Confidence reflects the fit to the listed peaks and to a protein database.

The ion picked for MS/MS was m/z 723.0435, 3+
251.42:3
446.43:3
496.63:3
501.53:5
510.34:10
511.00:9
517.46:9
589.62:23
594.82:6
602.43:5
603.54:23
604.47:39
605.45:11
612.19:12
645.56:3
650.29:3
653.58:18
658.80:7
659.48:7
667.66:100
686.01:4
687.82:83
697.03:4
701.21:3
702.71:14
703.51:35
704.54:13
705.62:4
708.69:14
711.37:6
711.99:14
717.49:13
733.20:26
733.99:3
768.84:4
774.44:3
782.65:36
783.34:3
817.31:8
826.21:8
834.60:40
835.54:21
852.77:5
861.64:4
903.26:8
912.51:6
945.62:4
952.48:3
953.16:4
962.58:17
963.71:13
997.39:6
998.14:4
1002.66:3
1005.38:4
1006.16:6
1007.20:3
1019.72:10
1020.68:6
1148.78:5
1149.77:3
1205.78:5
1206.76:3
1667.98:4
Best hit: (+229.16)-RDTTTTNWQMVSATVAR [secure, 99%]
Mods: a TMT 6/10/11-plex tag on the N-terminus; Precursor mass error: +1.5 ppm; Cleavages seen: 9 of 16; Source protein: Titin (Ttn, A2ASS6); Protein positions: 26234-26250; Taxon: Mus musculus; Neutral mass: 2166.109 Da; Residues whose order the peaks leave open: R1-D2, T4-N7, M10-V11, T14-A16
Fragment annotation: 667.66: b9^2+ | 834.60: y8 | 604.47: y6 | 782.65: b11^2+ | 703.51: y7 or b4 | 733.20: y13^2+ or b10^2+ | 603.54: b8^2+ | 835.54: y8 isotope | 962.58: y9 | 963.71: y9 isotope | 717.49: parent-H2O^3+ | 605.45: y6 isotope | 510.34: b7^2+ | 1019.72: b7 | 517.46: y5 | 826.21: b12^2+ | 903.26: b14-H2O^2+ | 817.31: b12-H2O^2+ | 997.39: b16^2+ | 1020.68: b7 isotope | 501.53: b2 | 1148.78: y10 | 1205.78: b8 | 602.43: b3 | 945.62: y9-NH3 | 861.64: b13^2+ | 1149.77: y10 isotope | 251.42: b2^2+ | 446.43: y4 | 1002.66: b7-NH3 | 1206.76: b8 isotope

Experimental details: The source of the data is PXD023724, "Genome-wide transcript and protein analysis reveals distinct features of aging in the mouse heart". Species: Mus musculus. Whole hearts lysed in SDS buffer, reduced/alkylated, methanol/chloroform precipitated, Lys-C/trypsin digested, TMT 10-plex labelled, basic reversed-phase fractionated into 24 fractions, LC-MS/MS on Orbitrap Fusion. Sample details: strain: Diversity Outbred; material: heart; mixed in run: 10 mice of ages 6, 12 and 18 months, both sexes. The proteins underwent trypsin digestion. Fragmentation by CID; spectra measured on Orbitrap Fusion. MS2 resolution: low (0.5 m/z tolerance).